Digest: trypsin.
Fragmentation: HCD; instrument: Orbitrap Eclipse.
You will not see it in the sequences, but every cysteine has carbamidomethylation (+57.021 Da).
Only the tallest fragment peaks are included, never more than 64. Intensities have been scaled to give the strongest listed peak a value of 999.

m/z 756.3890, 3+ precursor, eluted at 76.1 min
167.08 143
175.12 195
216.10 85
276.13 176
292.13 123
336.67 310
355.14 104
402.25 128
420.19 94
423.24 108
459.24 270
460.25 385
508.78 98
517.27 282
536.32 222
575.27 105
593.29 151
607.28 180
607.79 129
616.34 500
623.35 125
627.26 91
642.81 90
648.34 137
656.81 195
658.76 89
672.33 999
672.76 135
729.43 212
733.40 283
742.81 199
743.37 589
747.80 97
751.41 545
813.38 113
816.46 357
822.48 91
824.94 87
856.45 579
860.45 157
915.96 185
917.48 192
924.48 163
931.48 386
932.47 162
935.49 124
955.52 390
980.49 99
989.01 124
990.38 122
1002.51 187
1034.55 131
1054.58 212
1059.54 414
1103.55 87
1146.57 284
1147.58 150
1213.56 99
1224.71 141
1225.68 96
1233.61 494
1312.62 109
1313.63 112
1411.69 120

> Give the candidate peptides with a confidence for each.
SGFQQAASEHGLVVIAPDTSPR (probable, 90%)

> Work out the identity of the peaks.
y1 175.12
y4 460.25
y5 575.27
y6 672.33
y6^2+ 336.67
y7 743.37
y8 856.45
y9 955.52
y10 1054.58
y12 1224.71
y16^2+ 824.94
y17^2+ 860.45
y18^2+ 924.48
b3 292.13
b4 420.19
b12 1213.56
b12^2+ 607.28
b13 1312.62
b13^2+ 656.81
b14 1411.69
y18-NH3^2+ 915.96
FQ internal 276.13
b13 M+1 1313.63
Likely co-fragmented peptide: TLHALSQPSVSSGADSLVDQVR (3+, m/z 756.39): y3 402.25, b4 423.24, y4 517.27, b5 536.32, y5 616.34, b6 623.35, b7 751.41, y7 816.46, y8 931.48, b9 935.49, y10 1059.54, y11 1146.57, y12 1233.61